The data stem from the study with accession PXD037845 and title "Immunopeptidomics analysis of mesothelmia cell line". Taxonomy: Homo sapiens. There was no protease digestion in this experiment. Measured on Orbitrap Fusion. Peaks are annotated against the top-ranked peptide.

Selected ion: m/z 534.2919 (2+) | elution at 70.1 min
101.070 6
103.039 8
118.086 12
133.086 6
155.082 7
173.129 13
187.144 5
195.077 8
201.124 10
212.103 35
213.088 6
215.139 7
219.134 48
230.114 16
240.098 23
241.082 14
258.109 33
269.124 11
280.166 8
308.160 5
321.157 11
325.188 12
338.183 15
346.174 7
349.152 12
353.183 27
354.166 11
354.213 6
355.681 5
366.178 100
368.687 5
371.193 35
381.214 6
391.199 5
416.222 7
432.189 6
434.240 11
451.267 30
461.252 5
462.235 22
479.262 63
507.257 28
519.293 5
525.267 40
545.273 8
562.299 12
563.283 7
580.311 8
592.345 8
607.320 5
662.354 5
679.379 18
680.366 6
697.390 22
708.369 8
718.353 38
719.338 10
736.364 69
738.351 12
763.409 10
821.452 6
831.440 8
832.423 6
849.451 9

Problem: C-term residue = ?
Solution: It is valine (V).

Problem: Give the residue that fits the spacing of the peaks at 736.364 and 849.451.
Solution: It works out to 113.087, which fits leucine or isoleucine (L/I) (residue mass 113.084).

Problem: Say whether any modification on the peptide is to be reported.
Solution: No, nothing to report.

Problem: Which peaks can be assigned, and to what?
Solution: {"118.086": "y1", "219.134": "y2", "697.390": "y7", "258.109": "b2", "371.193": "b3", "525.267": "b5", "736.364": "b7", "849.451": "b8", "201.124": "y2-H2O", "679.379": "y7-H2O", "680.366": "y7-NH3", "240.098": "b2-H2O", "241.082": "b2-NH3", "353.183": "b3-H2O", "354.166": "b3-NH3", "507.257": "b5-H2O", "718.353": "b7-H2O", "719.338": "b7-NH3", "831.440": "b8-H2O", "832.423": "b8-NH3", "101.070": "a1", "230.114": "a2", "708.369": "a7", "821.452": "a8", "155.082": "internal PG", "187.144": "internal LT-CO", "212.103": "internal PN", "215.139": "internal LT", "269.124": "internal GPN", "325.188": "internal PNL", "366.178": "internal PGPN", "479.262": "internal PGPNL", "580.311": "internal PGPNLT"}

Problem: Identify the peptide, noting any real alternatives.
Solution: QELPGPNLTV
Reliability: confident, 99%
Competing matches: -